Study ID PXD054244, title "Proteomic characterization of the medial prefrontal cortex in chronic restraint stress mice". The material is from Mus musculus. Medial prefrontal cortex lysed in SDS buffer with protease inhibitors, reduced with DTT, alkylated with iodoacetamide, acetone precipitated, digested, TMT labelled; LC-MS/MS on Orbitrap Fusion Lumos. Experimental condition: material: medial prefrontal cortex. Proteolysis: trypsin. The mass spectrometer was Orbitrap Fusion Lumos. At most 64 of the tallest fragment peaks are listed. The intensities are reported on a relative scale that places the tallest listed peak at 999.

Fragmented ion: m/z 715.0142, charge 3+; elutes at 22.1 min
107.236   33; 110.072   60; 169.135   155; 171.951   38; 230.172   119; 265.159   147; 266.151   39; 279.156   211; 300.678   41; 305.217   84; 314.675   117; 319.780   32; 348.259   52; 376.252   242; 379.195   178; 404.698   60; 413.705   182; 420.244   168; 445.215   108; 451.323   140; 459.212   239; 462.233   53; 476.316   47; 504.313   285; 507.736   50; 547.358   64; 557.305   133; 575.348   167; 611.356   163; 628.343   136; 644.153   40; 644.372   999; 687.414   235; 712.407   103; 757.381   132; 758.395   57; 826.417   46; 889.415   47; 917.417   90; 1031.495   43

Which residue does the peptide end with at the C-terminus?
Residue: lysine (K).

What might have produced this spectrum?
[+304.2071]-DHAEC[+57.0215]PVSAC[+57.0215]TC[+57.0215]K[+304.2071] (99%)

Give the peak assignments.
imm(H) at 110.072, b2^2+ at 279.156, whole tag at 305.217, b3^2+ at 314.675, b4^2+ at 379.195, b1 at 420.244, y1 at 451.323, b5^2+ at 459.212, b6^2+ at 507.736, b2 at 557.305, y2 at 611.356, b3 at 628.343, y3 at 712.407, b4 at 757.381, b5 at 917.417

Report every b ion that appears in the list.
b1, b2, b3, b4, b5 and b6.

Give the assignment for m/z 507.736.
The ion b6^2+ gives the peak at m/z 507.736; it corresponds to the first 6 residues (DHAECP), charge 2+.

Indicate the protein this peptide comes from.
GATOR2 complex protein MIOS (Mios, Q8VE19), residues 845 to 857.

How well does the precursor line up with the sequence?
Referenced to the computed m/z of 715.0124, the error is +2.5 ppm.